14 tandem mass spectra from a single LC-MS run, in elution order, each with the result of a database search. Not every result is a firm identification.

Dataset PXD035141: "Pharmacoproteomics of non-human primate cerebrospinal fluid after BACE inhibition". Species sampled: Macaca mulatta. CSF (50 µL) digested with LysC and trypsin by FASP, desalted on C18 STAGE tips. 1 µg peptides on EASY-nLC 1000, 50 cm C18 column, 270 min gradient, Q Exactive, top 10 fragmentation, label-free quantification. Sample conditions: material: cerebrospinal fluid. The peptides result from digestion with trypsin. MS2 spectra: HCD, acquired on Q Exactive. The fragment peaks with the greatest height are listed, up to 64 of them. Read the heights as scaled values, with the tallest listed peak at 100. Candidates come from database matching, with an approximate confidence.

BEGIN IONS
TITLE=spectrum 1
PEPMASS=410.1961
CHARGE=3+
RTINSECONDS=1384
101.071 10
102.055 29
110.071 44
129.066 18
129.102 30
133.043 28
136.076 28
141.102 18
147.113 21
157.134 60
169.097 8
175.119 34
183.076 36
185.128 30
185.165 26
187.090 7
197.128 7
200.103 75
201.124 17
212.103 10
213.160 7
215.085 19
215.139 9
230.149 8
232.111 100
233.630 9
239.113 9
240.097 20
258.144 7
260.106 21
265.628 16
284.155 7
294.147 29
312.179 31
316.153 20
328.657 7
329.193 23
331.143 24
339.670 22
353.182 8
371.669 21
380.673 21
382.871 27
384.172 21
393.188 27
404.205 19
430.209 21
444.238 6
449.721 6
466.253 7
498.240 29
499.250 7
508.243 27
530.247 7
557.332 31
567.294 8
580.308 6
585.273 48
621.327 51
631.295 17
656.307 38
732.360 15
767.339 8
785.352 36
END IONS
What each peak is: a2 (232.111), y5 (585.273), immonium H (110.071), y6 (656.307), y7 (785.352), y1 (175.119), y2 (312.179), immonium E (102.055), y4 (498.240), a1 (133.043), b3 (331.143), y7-H2O++ (384.172), b2 (260.106), y7-H2O (767.339), y6++ (328.657), y8++ (449.721)
Peptide call: C[Carbamidomethyl]VALEASGEHR (prob. 99%)
Calculated mass: 1227.5666 Da; Intensity explained: 35%; Bond coverage: 8 of 10

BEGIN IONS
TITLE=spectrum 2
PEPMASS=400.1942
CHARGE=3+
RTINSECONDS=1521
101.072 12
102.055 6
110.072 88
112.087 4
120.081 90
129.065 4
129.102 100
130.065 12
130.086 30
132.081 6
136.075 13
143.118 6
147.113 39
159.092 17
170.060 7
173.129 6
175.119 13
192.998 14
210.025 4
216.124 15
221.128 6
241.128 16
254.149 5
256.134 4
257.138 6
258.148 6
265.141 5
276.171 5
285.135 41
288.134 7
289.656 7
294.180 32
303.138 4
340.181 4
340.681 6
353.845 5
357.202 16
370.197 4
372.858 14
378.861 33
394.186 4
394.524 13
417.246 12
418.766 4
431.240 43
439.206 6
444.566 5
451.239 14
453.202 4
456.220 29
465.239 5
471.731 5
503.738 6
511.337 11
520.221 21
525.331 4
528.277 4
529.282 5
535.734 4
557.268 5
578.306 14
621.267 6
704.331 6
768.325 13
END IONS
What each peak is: y1-H2O (129.102), immonium F (120.081), immonium H (110.072), y3 (431.240), int FH (285.135), y1 (147.113), p-CH4SO+++ (378.861), y2 (294.180), y1-NH3 (130.086), b4-CH4SO (456.220), b4 (520.221), b2-NH3 (241.128), y3++ (216.124), y4 (578.306), b6 (768.325), p-NH3+++ (394.524), y4++ (289.656), int FH-CO (257.138), b6-CH4SO (704.331), b5 (621.267), b5-CH4SO (557.268), y2-H2O (276.171), immonium R-NH3 (112.087), b7++ (453.202), p-H2O+++ (394.186), y5++ (340.181)
Peptide call: TRM[Oxidation]DTFHFK (prob. 99%)
Calculated mass: 1197.5601 Da; Intensity explained: 70%; Bond coverage: 5 of 8

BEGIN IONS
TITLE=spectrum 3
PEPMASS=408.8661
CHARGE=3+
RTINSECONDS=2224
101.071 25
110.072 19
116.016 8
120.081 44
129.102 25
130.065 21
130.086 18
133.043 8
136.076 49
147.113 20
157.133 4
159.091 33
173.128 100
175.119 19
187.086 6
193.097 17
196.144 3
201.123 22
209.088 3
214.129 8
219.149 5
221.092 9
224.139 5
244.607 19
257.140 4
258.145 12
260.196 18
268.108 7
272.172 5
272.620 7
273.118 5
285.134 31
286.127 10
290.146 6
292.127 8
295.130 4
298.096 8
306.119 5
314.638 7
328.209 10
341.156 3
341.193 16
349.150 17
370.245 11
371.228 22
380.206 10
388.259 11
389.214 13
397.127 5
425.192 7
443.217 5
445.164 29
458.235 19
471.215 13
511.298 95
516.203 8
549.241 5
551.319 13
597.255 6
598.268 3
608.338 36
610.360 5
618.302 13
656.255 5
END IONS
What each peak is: immonium Y (136.076), immonium F (120.081), y5 (608.338), b2 (285.134), b3 (445.164), y1-H2O (129.102), immonium Q (101.071), y3-NH3 (371.228), y1 (147.113), immonium H (110.072), y1-NH3 (130.086), y2 (260.196), int GYQ (349.150), y4 (551.319), y3-H2O (370.245), y3 (388.259), b4 (516.203), immonium C(cam) (133.043), b6-H2O (656.255), a2 (257.140)
Peptide call: FHC[Carbamidomethyl]ATGYQLK (prob. 99%)
Calculated mass: 1223.5757 Da; Intensity explained: 41%; Bond coverage: 8 of 9

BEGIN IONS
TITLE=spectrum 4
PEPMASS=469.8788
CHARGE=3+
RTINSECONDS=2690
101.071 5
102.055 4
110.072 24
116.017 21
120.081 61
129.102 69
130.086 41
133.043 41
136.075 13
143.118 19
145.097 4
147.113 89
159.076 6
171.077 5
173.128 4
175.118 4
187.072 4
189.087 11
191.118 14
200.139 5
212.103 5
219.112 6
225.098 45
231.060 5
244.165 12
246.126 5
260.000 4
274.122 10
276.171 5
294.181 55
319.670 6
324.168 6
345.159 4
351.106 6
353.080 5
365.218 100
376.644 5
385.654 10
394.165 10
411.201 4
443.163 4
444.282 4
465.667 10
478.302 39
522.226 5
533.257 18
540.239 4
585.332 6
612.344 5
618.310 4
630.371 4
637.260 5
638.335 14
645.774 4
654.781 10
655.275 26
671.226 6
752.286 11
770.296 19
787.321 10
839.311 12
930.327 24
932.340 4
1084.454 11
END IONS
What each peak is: y3 (365.218), y1 (147.113), y1-H2O (129.102), immonium F (120.081), y2 (294.181), int SH (225.098), immonium C(cam) (133.043), y1-NH3 (130.086), y4 (478.302), b6 (655.275), immonium H (110.072), b8 (930.327), b7 (770.296), int AF-CO (191.118), y5 (638.335), b7-H2O (752.286), y9 (1084.454), b8++ (465.667), b7++ (385.654), y11++ (654.781), int C[Carbamidomethyl]I (274.122), y5++ (319.670), b3 (324.168), int AF (219.112), int DD (231.060), b6-H2O (637.260), y2-H2O (276.171), int C[Carbamidomethyl]I-CO (246.126), b5-H2O (522.226), b7-H2O++ (376.644), immonium E (102.055), b4 (411.201), b5 (540.239), y11-H2O++ (645.774), int C[Carbamidomethyl]IA (345.159)
Peptide call: VSHSEDDC[Carbamidomethyl]IAFK (prob. 99%)
Calculated mass: 1406.6136 Da; Intensity explained: 78%; Bond coverage: 10 of 11

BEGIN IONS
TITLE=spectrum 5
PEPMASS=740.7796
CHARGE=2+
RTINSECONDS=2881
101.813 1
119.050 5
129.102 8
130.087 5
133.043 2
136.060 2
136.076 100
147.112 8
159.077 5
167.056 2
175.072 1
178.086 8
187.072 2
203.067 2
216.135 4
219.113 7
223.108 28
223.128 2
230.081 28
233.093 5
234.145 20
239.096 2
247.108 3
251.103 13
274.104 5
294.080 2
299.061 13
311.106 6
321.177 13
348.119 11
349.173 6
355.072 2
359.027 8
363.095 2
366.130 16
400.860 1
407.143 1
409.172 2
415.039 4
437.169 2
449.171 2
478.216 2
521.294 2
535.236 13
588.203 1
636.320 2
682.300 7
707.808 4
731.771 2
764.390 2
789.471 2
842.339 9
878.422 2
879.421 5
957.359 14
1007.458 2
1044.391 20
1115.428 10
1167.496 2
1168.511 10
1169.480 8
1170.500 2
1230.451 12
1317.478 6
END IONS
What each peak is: immonium Y (136.076), a2 (223.108), y2 (234.145), y9 (1044.391), b3 (366.130), y8 (957.359), b2 (251.103), y5 (535.236), y11 (1230.451), b3-H2O (348.119), y10 (1115.428), y7 (842.339), y1-H2O (129.102), y1 (147.112), y6 (682.300), y12 (1317.478), y3 (349.173), int AS (159.077), b2-H2O (233.093), y1-NH3 (130.087), int SDA (274.104), y2-H2O (216.135), int DA (187.072), immonium C(cam) (133.043), y4 (478.216), b4 (437.169), a4 (409.172), int SDC[Carbamidomethyl] (363.095), int SD (203.067), p-H2O++ (731.771), int SD-CO (175.072)
Peptide call: YSDASDC[Carbamidomethyl]FGEDSK (prob. 99%)
Calculated mass: 1479.5460 Da; Intensity explained: 69%; Bond coverage: 12 of 12
Likely co-fragmented peptide: YM[Oxidation]C[Carbamidomethyl]ENQDSISSK/2 at m/z 739.30, with b2 (311.106), y3 (321.177), y5 (521.294), y6 (636.320), y8 (878.422), y9 (1007.458), y10 (1167.496)

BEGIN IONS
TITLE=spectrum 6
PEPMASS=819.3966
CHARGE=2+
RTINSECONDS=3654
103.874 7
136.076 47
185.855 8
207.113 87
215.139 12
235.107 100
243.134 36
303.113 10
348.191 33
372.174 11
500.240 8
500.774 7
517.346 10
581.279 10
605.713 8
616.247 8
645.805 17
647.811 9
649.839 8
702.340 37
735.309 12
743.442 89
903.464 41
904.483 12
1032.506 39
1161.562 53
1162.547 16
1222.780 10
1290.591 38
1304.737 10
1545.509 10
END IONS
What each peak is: b2 (235.107), y6 (743.442), a2 (207.113), y9 (1161.562), immonium Y (136.076), y7 (903.464), y8 (1032.506), y10 (1290.591), y11++ (702.340), int LE (243.134), b3 (348.191), y10++ (645.805), b6 (735.309), int TL (215.139), int LEE (372.174), y4 (517.346), y9++ (581.279)
Peptide call: AYLEEEC[Carbamidomethyl]PETLRK (prob. 99%)
Calculated mass: 1636.7767 Da; Intensity explained: 84%; Bond coverage: 7 of 12

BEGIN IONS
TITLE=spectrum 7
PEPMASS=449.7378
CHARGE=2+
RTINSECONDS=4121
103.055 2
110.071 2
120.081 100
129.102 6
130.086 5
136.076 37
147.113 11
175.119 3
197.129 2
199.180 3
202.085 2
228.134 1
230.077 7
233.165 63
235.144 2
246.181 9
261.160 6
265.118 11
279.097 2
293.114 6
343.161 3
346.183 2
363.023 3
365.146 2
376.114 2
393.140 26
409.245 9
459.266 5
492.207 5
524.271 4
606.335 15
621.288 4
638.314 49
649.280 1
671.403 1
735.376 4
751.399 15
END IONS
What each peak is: immonium F (120.081), a2 (233.165), y5 (638.314), immonium Y (136.076), int NDY (393.140), y6 (751.399), y1 (147.113), y2 (246.181), y3 (409.245), int ND (230.077), b2 (261.160), y1-H2O (129.102), y1-NH3 (130.086), int NDYV (492.207), y5-NH3 (621.288), y4 (524.271), int IND (343.161), int DY (279.097), int IN (228.134)
Peptide call: FINDYVK (prob. 99%)
Calculated mass: 897.4596 Da; Intensity explained: 84%; Bond coverage: 6 of 6

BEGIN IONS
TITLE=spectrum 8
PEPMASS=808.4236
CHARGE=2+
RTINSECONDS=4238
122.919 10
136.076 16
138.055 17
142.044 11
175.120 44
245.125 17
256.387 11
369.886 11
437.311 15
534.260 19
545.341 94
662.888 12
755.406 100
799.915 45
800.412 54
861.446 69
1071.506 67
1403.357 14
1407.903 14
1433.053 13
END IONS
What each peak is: b6 (755.406), y5 (545.341), y9 (861.446), b10 (1071.506), p-NH3++ isotope (800.412), p-NH3++ (799.915), y1 (175.120), y2-NH3 (245.125)
Peptide call: RIQIEDGSGDAVLSR (prob. 60%); else other (prob. 40%)

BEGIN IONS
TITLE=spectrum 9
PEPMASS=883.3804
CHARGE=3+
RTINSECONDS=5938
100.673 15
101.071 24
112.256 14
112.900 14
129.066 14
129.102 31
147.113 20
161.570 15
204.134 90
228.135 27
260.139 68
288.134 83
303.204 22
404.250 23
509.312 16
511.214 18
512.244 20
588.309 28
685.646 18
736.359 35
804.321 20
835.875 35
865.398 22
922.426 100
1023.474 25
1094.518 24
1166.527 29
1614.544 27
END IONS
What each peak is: y9 (922.426), y2 (204.134), b2 (288.134), a2 (260.139), y7 (736.359), y1-H2O (129.102), y10 (1023.474), immonium Q (101.071), y11 (1094.518), y4 (404.250), y3 (303.204), y8 (865.398), y1 (147.113), b14-H2O++ (804.321), y10++ (512.244)
Peptide call: TWQDC[Carbamidomethyl]DYKDAAEAATGEC[Carbamidomethyl]TATVGK (prob. 90%)
Calculated mass: 2647.1166 Da; Intensity explained: 69%; Bond coverage: 10 of 23; Taxon: Macaca mulatta

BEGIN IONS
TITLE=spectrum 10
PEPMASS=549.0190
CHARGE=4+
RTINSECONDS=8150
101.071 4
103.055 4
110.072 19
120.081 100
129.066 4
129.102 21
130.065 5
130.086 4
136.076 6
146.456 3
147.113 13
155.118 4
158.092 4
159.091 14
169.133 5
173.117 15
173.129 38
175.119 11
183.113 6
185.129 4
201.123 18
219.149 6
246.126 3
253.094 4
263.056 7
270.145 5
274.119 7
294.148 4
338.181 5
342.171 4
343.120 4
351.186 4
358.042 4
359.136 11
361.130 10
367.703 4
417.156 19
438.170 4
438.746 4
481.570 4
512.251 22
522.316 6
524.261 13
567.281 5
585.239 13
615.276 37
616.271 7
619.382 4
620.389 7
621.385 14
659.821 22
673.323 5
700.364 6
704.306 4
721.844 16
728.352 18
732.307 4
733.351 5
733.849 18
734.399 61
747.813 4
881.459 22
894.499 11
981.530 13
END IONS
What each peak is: immonium F (120.081), y5 (734.399), b6 (615.276), y6 (881.459), y10++ (659.821), immonium H (110.072), b7 (728.352), immonium W (159.091), y3 (524.261), y1 (175.119), a7 (700.364), immonium Y (136.076), y11++ (733.351), y2 (338.181), y8++ (567.281), b2 (129.066), int DH (253.094), int NADH (438.170), a2 (101.071), y1-NH3 (158.092), y5++ (367.703)
Peptide call: AGDKENIFNADHFPLWYR (prob. 99%)
Calculated mass: 2192.0439 Da; Intensity explained: 49%; Bond coverage: 10 of 17

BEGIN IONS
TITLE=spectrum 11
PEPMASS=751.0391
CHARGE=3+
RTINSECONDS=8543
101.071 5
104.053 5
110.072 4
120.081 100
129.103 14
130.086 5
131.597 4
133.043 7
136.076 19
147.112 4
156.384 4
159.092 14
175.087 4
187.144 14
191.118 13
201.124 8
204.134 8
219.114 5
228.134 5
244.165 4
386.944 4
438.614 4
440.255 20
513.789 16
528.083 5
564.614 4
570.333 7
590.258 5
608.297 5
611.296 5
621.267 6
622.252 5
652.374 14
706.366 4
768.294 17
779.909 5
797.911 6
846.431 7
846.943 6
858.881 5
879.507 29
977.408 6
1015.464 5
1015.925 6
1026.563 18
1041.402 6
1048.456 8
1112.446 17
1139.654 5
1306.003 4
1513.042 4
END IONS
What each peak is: immonium F (120.081), b8 (879.507), b8++ (440.255), b9 (1026.563), y9 (1112.446), y6 (768.294), b9++ (513.789), y1-H2O (129.103), b6 (652.374), y9-CH4SO (1048.456), y2 (204.134), b10++ (570.333), immonium C(cam) (133.043), y8 (1041.402), y5 (621.267), immonium M (104.053), y1-NH3 (130.086), immonium Q (101.071), int IN (228.134), b10 (1139.654), y1 (147.112)
Peptide call: LVRPADINFLAC[Carbamidomethyl]IM[Oxidation]EC[Carbamidomethyl]QGK (prob. 99%)
Calculated mass: 2250.0959 Da; Intensity explained: 63%; Bond coverage: 9 of 18

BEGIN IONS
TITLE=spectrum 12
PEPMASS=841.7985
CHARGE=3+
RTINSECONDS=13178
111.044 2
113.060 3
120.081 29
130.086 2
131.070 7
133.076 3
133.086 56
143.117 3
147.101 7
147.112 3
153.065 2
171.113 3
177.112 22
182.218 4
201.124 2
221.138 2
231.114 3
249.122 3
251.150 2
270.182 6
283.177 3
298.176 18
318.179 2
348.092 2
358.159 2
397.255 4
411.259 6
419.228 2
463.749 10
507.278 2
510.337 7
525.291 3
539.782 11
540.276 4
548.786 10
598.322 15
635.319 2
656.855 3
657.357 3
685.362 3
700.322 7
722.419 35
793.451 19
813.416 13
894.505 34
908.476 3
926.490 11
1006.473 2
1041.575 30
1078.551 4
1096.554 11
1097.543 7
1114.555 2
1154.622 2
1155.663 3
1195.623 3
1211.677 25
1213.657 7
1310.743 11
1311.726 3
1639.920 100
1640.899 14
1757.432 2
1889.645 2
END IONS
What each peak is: y6 (722.419), y8 (894.505), y9 (1041.575), immonium F (120.081), y11 (1211.677), y7 (793.451), b8 (813.416), b11-H2O (1096.554), b9 (926.490), y12 (1310.743), b7 (700.322), b11-NH3 (1097.543), y4 (510.337), b12 (1213.657), int VGL (270.182), y3 (397.255), int FT-H2O (231.114), int GL (171.113), b12-H2O (1195.623), int FT (249.122), y1 (147.112), int GL-CO (143.117), b9-H2O (908.476), y1-NH3 (130.086), b11 (1114.555), int GLFT (419.228), int LS (201.124), int GLF (318.179), int LH (251.150)
Peptide call: ADGQSQLLLSTVVGLFTAPDLHLK (prob. 99%)
Calculated mass: 2522.3744 Da; Intensity explained: 46%; Bond coverage: 13 of 23; Taxon: Macaca mulatta

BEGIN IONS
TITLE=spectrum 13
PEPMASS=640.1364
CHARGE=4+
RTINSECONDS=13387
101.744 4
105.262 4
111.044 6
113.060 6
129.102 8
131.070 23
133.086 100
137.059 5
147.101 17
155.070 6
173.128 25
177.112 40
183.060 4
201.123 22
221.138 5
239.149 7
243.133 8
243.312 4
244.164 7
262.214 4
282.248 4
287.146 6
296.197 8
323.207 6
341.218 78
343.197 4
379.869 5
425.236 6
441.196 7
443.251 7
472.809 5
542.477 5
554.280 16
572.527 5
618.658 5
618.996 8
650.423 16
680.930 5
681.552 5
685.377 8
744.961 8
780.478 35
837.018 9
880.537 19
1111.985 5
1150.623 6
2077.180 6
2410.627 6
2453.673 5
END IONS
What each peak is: y3 (341.218), y14++ (780.478), a2 (173.128), b2 (201.123), y16++ (880.537), y6 (650.423), y15++ (837.018), y13++ (744.961), b3-H2O (296.197), b6 (685.377), y1-H2O (129.102), int SLLE (443.251), y2 (244.164), y3-H2O (323.207)
Peptide call: LSLLEELSLAENQLLKLPVLPPK (prob. 90%)
Calculated mass: 2556.5142 Da; Intensity explained: 42%; Bond coverage: 9 of 22; Taxon: Macaca mulatta

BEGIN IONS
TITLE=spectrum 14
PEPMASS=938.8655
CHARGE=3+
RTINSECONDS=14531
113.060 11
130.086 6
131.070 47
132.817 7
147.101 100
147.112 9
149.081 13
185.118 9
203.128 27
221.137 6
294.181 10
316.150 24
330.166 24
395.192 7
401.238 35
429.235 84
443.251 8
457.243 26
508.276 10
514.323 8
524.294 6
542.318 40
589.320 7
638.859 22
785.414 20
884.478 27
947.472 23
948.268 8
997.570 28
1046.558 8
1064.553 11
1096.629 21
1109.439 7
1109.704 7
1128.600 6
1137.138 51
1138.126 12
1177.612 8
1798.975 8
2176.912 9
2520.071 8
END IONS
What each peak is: b4 (429.235), y20++ (1137.138), b5 (542.318), a4 (401.238), y8 (997.570), y7 (884.478), y3 (457.243), b3 (330.166), int TDV (316.150), y9 (1096.629), y6 (785.414), y2 (294.181), int PPEAI (508.276), y1 (147.112), a5 (514.323), int ELTV (443.251), int PPEA (395.192), y1-NH3 (130.086)
Peptide call: ITDVIPPEAINELTVLVLVNTIYFK (prob. 90%)
Calculated mass: 2813.5830 Da; Intensity explained: 54%; Bond coverage: 10 of 24